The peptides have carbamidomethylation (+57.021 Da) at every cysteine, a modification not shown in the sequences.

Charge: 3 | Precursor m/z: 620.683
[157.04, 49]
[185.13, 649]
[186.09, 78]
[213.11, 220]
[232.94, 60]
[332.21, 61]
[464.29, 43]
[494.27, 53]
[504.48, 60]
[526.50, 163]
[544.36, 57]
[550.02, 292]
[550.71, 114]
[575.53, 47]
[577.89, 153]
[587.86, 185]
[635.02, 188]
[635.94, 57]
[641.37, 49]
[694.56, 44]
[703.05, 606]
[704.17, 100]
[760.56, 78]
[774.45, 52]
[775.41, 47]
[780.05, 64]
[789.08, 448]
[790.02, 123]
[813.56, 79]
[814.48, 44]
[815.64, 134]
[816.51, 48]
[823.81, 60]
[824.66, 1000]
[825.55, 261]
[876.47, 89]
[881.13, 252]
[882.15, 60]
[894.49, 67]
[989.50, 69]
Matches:
* VLAGDK(+8)NFITAEELR(+10)R(+10), very high, 99%
Molecular formula: C62[13C]18H134N14[15N]10O25; Calculated monoisotopic mass: 1859.0259 Da; Explained intensity: 75%; Observed mass: 1859.027 Da; Residues the ladder does not order: T10-E13, L14-R15
Assignments: y1 185.13 | y3 464.29 | y3^2 232.94 | y7 894.49 | y8^2 504.48 | y9^2 577.89 | y10^2 635.02 | y11^2 703.05 | y12^2 760.56 | y13^2 789.08 | y13^3 526.50 | y14^2 824.66 | y14^3 550.02 | y15^2 881.13 | y15^3 587.86 | b2 213.11 | y7-H2O 876.47 | y13-H2O^2 780.05 | y14-H2O^2 815.64

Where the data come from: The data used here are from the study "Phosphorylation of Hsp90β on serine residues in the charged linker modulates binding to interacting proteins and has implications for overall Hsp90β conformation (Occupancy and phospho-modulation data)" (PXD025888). The sample was obtained from Homo sapiens. The spectra were recorded on Orbitrap Fusion. Fragment masses are of low resolution, good to about 0.5 m/z.